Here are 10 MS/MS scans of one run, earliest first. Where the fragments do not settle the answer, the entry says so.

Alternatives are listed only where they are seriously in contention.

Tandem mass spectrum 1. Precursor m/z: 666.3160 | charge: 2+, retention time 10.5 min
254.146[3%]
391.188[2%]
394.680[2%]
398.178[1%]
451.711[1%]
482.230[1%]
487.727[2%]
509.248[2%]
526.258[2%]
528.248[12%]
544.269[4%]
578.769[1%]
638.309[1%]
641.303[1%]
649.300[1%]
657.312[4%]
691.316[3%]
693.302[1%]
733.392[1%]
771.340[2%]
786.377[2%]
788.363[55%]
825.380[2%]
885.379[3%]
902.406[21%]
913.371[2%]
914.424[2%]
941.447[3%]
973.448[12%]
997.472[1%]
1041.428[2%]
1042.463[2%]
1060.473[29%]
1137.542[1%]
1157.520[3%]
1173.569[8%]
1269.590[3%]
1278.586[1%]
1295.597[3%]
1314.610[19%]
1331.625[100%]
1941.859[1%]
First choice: GTLSANPYHTDR
Estimated confidence: 99%
Formula: C56H86N18O20
Explained intensity: 84%
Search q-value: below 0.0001
Annotated peaks: p 1331.625, y6 788.363, y9 1060.473, y7 902.406, y4 528.248, y8 973.448, y10 1173.569, b6 544.269, p-18^2 657.312, y7-17 885.379, b3-18 254.146, b9 941.447, y5 691.316, b11 1157.520, b6-18 526.258, y9-18 1042.463, y3 391.188, b8-18 786.377, y6-17 771.340, internal PYH 398.178, y10-17^2 578.769, y7^2 451.711

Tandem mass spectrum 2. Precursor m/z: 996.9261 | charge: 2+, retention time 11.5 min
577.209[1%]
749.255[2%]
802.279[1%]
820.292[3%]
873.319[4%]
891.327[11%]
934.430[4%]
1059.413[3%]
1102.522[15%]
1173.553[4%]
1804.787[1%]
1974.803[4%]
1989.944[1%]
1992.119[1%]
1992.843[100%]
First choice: STDSGEGDAAPAPTTTEEEK
Estimated confidence: 90%
Formula: C79H125N21O39
Explained intensity: 96%
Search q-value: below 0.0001
Annotated peaks: p 1992.843, y10 1102.522, b10 891.327, b10-18 873.319, y11 1173.553, y8 934.430, b9 820.292, b12 1059.413, b8 749.255, y18 1804.787, b9-18 802.279, b6 577.209

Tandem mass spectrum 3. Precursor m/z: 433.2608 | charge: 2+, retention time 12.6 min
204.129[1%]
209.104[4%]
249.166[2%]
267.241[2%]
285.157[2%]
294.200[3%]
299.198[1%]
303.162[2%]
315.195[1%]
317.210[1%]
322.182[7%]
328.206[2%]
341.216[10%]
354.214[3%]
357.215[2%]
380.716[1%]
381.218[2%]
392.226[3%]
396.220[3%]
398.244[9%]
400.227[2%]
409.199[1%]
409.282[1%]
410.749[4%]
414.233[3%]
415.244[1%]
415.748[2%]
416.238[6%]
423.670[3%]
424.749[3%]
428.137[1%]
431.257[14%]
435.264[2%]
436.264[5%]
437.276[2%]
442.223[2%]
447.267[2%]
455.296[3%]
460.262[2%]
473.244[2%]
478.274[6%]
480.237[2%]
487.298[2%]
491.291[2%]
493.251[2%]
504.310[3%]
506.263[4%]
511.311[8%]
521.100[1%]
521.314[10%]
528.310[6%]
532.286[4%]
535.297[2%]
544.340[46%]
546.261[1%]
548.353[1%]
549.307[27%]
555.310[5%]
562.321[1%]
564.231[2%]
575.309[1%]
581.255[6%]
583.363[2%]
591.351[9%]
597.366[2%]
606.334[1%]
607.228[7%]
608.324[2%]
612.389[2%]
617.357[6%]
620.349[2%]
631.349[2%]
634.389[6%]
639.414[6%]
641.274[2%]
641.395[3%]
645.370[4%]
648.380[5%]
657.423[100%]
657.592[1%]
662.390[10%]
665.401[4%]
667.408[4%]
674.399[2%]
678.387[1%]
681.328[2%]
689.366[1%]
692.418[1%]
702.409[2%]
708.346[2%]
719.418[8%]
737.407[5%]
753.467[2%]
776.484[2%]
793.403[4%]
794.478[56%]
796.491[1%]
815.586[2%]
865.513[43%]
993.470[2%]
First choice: AHILNLGK
Estimated confidence: 99%
Formula: C39H68N12O10
Explained intensity: 62%
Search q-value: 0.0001
Annotated peaks: y6 657.423, y7 794.478, y5 544.340, p 865.513, b5 549.307, y4 431.257, a5 521.314, b6 662.390, internal ILN 341.216, b7 719.418, b3 322.182, internal HILN 478.274, b5-17 532.286, b2 209.104, b6-17 645.370, p-17^2 424.749, y4-17 414.233, b4 435.264, y3 317.210, y2 204.129

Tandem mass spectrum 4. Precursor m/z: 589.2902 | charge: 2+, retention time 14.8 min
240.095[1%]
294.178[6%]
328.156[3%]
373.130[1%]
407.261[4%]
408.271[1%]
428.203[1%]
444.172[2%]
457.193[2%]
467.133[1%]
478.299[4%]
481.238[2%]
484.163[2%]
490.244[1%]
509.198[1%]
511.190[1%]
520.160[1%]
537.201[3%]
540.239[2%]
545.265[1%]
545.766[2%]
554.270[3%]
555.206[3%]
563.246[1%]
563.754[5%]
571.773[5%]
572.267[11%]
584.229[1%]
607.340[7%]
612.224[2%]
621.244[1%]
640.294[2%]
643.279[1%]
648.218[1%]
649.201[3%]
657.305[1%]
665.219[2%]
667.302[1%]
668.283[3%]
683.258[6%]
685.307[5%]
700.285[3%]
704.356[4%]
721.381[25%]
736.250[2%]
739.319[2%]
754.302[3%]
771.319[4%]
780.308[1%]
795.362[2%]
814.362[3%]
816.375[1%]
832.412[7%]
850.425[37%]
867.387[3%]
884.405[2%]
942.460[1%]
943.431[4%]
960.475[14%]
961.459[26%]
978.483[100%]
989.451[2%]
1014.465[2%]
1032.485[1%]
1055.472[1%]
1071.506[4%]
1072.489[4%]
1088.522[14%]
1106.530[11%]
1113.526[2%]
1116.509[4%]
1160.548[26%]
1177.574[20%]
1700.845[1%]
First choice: AQQENEALFK
Estimated confidence: 99%
Formula: C51H80N14O18
Explained intensity: 69%
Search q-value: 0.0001
Annotated peaks: y8 978.483, y7 850.425, y8-17 961.459, y6 721.381, p 1177.574, y8-18 960.475, y9-18 1088.522, y9 1106.530, y7-18 832.412, y5 607.340, b6-17 683.258, y2 294.178, y6-17 704.356, y4 478.299, y3 407.261, b7 771.319, b8-17 867.387, b6 700.285, b3 328.156, b7-17 754.302, b8 884.405, b4 457.193, internal ENEA 444.172, y8-17^2 481.238, internal ENE 373.130, y9-17^2 545.265

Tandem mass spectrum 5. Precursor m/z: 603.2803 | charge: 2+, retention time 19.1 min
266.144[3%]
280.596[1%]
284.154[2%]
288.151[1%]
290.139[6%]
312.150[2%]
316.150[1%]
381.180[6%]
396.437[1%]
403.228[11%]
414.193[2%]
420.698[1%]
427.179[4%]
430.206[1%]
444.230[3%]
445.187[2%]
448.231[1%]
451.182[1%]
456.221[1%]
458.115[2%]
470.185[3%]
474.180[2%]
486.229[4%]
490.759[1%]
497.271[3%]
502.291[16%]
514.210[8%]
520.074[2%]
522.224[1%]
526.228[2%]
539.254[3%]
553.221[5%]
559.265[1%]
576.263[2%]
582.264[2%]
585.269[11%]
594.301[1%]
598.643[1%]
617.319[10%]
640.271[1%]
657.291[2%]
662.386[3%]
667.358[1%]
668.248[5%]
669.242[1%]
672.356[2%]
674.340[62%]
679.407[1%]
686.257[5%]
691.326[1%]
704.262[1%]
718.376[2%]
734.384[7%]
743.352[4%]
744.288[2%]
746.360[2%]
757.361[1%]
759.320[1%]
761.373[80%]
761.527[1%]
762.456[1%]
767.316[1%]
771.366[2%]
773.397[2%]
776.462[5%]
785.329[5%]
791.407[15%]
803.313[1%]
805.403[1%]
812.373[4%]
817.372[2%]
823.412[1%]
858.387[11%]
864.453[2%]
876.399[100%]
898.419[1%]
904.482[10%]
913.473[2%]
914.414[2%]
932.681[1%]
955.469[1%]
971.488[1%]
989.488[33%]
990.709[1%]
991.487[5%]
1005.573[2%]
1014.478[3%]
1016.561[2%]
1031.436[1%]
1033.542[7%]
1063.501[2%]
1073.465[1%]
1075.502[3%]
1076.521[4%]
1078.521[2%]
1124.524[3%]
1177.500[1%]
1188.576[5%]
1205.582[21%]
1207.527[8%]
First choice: ESLDSGDVIDR
Estimated confidence: 99%
Formula: C48H80N14O22
Explained intensity: 62%
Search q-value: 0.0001
Annotated peaks: y8 876.399, y7 761.373, y6 674.340, y9 989.488, y4 502.291, y8-18 858.387, y3 403.228, y5 617.319, b5-18 514.210, y2 290.139, b7-18 686.257, b8-18 785.329, b4-18 427.179, y7-18 743.352, y9-18^2 486.229, y10 1076.521, b3-18 312.150, b4 445.187, b10 1031.436, b9-18 898.419, internal SLD 316.150, b7 704.262, y9-18 971.488

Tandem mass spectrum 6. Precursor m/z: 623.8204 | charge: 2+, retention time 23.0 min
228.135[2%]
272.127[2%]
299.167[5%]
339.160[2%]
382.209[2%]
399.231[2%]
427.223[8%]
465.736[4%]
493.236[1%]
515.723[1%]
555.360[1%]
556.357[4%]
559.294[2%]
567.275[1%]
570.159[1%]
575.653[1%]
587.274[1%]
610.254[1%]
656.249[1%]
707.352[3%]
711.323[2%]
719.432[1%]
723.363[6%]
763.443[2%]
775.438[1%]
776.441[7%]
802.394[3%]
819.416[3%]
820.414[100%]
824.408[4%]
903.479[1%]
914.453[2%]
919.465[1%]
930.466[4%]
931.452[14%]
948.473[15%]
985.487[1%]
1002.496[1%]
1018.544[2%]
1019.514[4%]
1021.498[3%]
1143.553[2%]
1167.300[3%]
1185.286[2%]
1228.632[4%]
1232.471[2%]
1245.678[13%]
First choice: GGLAQPVGDAFSK
Estimated confidence: 90%
Formula: C55H87N15O18
Explained intensity: 69%
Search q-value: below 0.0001
Annotated peaks: y8 820.414, y9 948.473, y9-17 931.452, b5 427.223, y7 723.363, b4 299.167, y10 1019.514, y9-18 930.466, y9-18^2 465.736, y8-18 802.394, b3 228.135, a5 399.231, internal QPVG 382.209, y5 567.275, y10-17 1002.496

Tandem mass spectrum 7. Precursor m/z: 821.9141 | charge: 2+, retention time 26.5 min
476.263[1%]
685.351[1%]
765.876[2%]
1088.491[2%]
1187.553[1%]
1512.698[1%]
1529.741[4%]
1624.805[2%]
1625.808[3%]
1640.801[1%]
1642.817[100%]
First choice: IPEYHEAIVDIESK
Estimated confidence: 60%
Annotated peaks: y13 1529.741, y4 476.263, y13-17 1512.698

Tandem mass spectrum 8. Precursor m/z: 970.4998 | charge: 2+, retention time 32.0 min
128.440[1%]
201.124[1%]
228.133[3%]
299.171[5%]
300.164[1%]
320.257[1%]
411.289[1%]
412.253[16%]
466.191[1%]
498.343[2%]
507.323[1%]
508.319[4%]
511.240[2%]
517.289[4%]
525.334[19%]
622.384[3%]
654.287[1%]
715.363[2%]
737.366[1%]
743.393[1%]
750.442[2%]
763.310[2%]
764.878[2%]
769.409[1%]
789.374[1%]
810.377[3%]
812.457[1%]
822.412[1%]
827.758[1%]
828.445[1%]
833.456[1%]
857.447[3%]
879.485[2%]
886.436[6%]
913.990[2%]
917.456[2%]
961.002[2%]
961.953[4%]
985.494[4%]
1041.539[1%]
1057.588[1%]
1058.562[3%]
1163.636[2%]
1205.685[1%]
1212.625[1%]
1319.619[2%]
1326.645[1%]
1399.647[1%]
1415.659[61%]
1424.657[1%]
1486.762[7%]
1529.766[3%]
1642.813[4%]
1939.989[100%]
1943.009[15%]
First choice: NIALLPGAEEEATNAGLEK
Estimated confidence: 90%
Formula: C83H138N22O31
Explained intensity: 70%
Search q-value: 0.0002
Annotated peaks: p 1939.989, y14 1415.659, b5 525.334, b4 412.253, b3 299.171, b5-17 508.319, y5 517.289, b6 622.384, b2 228.133, b8 750.442, y15^2 764.878, b9 879.485, y7-17 715.363, b5-18 507.323

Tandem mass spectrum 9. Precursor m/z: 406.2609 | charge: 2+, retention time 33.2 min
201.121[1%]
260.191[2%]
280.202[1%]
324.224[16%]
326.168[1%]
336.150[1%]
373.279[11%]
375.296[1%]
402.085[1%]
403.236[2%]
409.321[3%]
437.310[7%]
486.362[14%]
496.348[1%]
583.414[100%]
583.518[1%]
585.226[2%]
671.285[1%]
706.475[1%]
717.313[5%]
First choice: DLPILIK
Estimated confidence: 80%
Annotated peaks: y5 583.414, y4 486.362, y3 373.279, internal LPIL 437.310, b3 326.168, a2 201.121

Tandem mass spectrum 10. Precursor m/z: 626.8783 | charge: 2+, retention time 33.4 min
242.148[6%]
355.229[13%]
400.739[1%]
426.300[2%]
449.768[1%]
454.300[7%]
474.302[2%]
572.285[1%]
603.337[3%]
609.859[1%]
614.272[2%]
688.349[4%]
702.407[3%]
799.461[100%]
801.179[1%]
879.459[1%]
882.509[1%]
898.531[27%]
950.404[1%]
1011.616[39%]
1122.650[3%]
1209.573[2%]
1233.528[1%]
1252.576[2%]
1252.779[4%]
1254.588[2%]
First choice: LQIVPVESIVR
Estimated confidence: 99%
Formula: C57H101N15O16
Explained intensity: 88%
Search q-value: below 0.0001
Annotated peaks: y7 799.461, y9 1011.616, y8 898.531, b3 355.229, b4 454.300, b2 242.148, y6 702.407, y10-17 1122.650, y5 603.337, y4 474.302, y8^2 449.768

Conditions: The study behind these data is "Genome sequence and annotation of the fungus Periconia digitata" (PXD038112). Organism: Periconia digitata. The proteins were cleaved with trypsin. Run on timsTOF Pro.